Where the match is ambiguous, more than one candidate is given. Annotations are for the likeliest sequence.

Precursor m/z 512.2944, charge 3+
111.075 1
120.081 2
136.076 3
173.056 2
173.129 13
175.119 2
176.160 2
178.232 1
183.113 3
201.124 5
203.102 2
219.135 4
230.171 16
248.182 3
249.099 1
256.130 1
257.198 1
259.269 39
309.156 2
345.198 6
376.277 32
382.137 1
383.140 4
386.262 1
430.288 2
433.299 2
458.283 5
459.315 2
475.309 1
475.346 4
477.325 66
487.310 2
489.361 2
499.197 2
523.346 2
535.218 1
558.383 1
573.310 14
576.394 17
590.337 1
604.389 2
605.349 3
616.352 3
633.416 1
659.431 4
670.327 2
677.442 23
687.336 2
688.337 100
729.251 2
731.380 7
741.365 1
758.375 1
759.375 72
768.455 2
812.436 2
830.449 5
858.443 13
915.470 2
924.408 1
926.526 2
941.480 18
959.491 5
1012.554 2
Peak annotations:
y1: 376.277
y2: 477.325
y3: 576.394
y4: 677.442
b1: 345.198
b2: 458.283
b3: 573.310
b4: 688.337
b5: 759.375
b6: 858.443
b7: 959.491
y2-H2O: 459.315
y3-H2O: 558.383
y4-H2O: 659.431
b4-H2O: 670.327
b5-H2O: 741.365
b7-H2O: 941.480
a2: 430.288
a5: 731.380
a6: 830.449
VT-CO internal: 173.129
VT-H2O internal: 183.113
VT internal: 201.124
cleaved tag: 230.171
Interpretation: (+229.16)-DLDDAVTVTK(+229.16) [high, 99%]
Modifications: a TMT 6/10/11-plex tag on the N-terminus and a TMT 6/10/11-plex tag on K10
Calculated monoisotopic mass: 1533.8656 Da
Bond coverage: 9 of 9
Organism: Bacillus subtilis

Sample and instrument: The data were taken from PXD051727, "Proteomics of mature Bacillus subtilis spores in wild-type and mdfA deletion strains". The sample is from Bacillus subtilis PY79. Sample details: strain: PY79; material: mature spores; extract: high pH reversed-phase peptide fraction; fraction: 1. Protease used: trypsin. The data come from Orbitrap Fusion.